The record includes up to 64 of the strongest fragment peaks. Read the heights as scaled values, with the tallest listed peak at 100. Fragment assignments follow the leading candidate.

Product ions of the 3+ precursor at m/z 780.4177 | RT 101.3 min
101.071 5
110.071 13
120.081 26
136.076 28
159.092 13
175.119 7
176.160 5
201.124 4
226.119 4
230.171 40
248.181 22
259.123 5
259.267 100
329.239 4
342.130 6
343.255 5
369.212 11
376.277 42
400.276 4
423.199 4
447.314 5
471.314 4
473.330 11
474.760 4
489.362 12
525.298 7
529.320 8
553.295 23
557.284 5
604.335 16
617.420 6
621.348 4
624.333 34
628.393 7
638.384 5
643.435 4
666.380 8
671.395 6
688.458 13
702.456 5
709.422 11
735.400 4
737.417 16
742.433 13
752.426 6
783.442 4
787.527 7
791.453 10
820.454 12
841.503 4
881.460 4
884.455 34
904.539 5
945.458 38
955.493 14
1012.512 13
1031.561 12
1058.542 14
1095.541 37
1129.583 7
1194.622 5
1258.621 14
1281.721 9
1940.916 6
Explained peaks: 376.28 (y_1), 230.17 (whole tag), 945.46 (b_6), 136.08 (Imm-Y), 604.34 (b_3), 1058.54 (b_7), 1258.62 (b_9), 688.46 (y_4), 489.36 (y_2), 1281.72 (y_9), 1129.58 (b_8), 787.53 (y_5), 342.13 (int PED), 617.42 (y_3), 101.07 (Imm-Q), 1194.62 (b_9-CH4SO), 881.46 (b_6-CH4SO), 329.24 (b_1)
Best match: [+229.1629]-VM[+15.9949]QPEDLAEYMVAQLK[+229.1629], 99%
Error: -0.2 ppm; Explained intensity: 32%; From protein: Uncharacterized oxidoreductase YoxD (yoxD, P14802); Location: 206-221; Precursor neutral mass: 2338.231 Da; Stretches of unproven order: M2-Q3, P4-D6, Y10-M11

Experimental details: The biological source of the sample is Bacillus subtilis PY79. The study asks how metabolic differentiation during sporulation, which depends on the mdfA (yjbA) gene, affects the proteome of mature Bacillus subtilis spores. Wild-type and mdfA deletion spores were labelled with two TMT10plex tags (129C and 130N), combined, and split into eight high-pH reversed-phase fractions. Experimental condition: strain: PY79; material: mature spores; extract: high pH reversed-phase peptide fraction; fraction: 5. Enzymatic digestion was performed using trypsin. MS instrument: Orbitrap Fusion.